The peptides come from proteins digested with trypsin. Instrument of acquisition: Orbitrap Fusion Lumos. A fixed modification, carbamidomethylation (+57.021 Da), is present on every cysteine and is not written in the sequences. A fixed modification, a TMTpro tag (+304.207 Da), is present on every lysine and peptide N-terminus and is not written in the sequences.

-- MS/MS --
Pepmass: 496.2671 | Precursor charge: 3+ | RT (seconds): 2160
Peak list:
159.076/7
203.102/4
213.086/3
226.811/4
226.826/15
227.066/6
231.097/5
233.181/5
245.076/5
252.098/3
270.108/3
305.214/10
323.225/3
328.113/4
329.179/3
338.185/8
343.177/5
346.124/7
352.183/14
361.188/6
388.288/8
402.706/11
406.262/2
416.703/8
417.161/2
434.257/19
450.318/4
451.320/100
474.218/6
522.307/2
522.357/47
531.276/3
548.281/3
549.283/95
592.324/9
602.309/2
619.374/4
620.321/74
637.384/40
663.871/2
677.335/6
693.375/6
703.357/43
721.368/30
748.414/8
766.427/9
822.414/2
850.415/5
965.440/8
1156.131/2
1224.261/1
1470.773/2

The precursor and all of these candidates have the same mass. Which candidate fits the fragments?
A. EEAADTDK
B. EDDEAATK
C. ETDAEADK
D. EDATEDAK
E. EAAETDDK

D (EDATEDAK). Ion matches (b and y): 2 for A, 3 for B, 6 for C, 10 for D and 2 for E.

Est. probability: 99%
Fragment matches:
451.32: y1
522.36: y2
637.38: y3
766.43: y4
434.26: b1
549.28: b2
620.32: b3
721.37: b4
850.42: b5
965.44: b6
619.37: y3-H2O
748.41: y4-H2O
531.28: b2-H2O
602.31: b3-H2O
703.36: b4-H2O
406.26: a1
592.32: a3
693.38: a4
822.41: a5
203.10: internal-TE-CO
213.09: internal-TE-H2O
227.07: internal-ED-H2O
231.10: internal-TE
245.08: internal-ED
328.11: internal-TED-H2O
346.12: internal-TED
417.16: internal-DATE
305.21: tag ion